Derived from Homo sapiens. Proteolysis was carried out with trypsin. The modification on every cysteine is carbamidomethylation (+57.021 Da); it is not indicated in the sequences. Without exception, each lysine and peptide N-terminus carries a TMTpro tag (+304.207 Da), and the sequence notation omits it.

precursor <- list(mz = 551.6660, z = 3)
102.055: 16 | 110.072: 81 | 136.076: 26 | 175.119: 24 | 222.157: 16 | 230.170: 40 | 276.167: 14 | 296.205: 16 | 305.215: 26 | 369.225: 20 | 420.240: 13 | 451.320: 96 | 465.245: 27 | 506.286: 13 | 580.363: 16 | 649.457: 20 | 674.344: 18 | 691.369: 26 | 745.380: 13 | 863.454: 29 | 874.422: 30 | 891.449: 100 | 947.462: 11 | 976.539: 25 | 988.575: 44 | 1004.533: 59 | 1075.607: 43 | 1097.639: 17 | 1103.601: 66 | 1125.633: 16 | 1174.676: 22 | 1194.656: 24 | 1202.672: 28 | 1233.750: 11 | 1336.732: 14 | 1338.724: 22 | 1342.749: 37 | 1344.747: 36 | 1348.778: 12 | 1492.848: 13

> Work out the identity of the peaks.
b5: 891.449
y1: 451.320
b7: 1103.601
b6: 1004.533
a7: 1075.607
b5-NH3: 874.422
a5: 863.454
b8: 1202.672
whole tag: 305.215
b3: 691.369
a6: 976.539
a8: 1174.676
y3: 649.457
b3-NH3: 674.344
Imm-E: 102.055
b1: 420.240
b4-NH3: 745.380
y8: 1233.750

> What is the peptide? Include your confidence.
DRDAEIVVK (firm)

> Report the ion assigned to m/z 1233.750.
The peak at m/z 1233.750 belongs to y8, i.e. the last 8 residues (RDAEIVVK), charge 1+.

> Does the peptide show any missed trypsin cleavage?
1, namely after R2.

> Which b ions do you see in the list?
b1, b3, b5, b6, b7 and b8.

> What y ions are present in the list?
y1, y3 and y8.